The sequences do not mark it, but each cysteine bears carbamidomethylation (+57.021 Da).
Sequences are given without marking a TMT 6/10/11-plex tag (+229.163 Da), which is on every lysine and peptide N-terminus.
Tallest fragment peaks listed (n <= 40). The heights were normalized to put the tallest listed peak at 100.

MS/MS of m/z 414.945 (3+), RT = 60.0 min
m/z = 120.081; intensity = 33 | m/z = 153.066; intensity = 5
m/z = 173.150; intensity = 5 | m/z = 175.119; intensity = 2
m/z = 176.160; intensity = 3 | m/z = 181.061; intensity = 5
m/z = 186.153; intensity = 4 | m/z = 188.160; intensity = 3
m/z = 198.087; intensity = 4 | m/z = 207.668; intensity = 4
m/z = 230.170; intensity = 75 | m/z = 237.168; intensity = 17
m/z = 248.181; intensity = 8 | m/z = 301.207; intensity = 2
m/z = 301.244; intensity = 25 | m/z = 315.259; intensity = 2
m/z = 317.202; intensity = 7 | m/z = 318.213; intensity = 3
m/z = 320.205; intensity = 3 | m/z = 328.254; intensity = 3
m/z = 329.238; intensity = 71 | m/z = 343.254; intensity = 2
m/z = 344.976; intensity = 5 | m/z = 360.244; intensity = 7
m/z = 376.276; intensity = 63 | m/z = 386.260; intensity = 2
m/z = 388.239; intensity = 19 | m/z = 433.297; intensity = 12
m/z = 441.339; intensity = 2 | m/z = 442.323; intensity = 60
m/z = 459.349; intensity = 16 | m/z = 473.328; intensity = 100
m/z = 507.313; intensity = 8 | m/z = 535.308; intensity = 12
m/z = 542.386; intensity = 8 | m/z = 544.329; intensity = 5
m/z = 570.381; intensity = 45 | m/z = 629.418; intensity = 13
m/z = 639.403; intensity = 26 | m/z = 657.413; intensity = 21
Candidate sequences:
1) VIQSLPK | secure, 99%
Modified residues: only the fixed ones
Monoisotopic mass: 1241.8113 Da
Matched intensity: 74%
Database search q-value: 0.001
Source protein: Acyl-CoA-binding domain-containing protein 5 (Acbd5, Q5XG73)
Protein positions: 54-60
Protein's organism: Mus musculus
What each peak is: 473.328 = y2; 230.170 = tag ion; 329.238 = b1; 376.276 = y1; 442.323 = b2; 570.381 = b3; 639.403 = b4-H2O; 301.244 = a1; 657.413 = b4; 237.168 = y2^2+; 629.418 = a4; 542.386 = a3

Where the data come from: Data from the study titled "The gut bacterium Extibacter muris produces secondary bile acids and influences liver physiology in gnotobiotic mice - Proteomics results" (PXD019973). The sample was prepared from Mus musculus. Conditions of this sample: material: liver. The digesting enzyme was trypsin. The instrument was Q Exactive HF.